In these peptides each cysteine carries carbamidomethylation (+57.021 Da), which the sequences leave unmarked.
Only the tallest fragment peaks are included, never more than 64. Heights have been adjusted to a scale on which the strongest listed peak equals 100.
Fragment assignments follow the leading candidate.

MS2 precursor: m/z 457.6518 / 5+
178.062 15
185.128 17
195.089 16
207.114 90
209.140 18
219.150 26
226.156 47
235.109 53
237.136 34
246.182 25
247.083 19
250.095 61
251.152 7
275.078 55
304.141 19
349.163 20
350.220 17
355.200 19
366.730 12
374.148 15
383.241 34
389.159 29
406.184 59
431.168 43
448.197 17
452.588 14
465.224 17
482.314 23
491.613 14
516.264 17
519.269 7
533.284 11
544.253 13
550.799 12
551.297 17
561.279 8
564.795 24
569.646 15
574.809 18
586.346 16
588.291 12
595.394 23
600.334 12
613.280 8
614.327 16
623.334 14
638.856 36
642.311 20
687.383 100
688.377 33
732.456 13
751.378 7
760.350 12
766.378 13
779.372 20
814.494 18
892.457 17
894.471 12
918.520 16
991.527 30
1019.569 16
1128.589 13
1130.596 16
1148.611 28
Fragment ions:
ion	m/z
y12 2+	687.383
y11 2+	638.856
y3	383.241
y10	1148.611
y2	246.182
y5	595.394
y4	482.314
int PKETGE	642.311
int PKE	355.200
y10 2+	574.809
b5-NH3	448.197
int HLV	350.220
b5	465.224
y9	1019.569
y10-H2O	1130.596
y8	918.520
y15 3+	569.646
y13 3+	491.613
y6	732.456
y6 2+	366.730
b6-NH3	561.279
Top candidate: NGHVGISFVPKETGEHLVHVK, probability 99%
Modified residues: none
Precursor error: +4.5 ppm
Matched intensity: 32%
Cleavages seen: 13 of 20
Observed mass: 2283.223 Da

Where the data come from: The sample was obtained from Homo sapiens. The protease used was trypsin. Ions fragmented via HCD.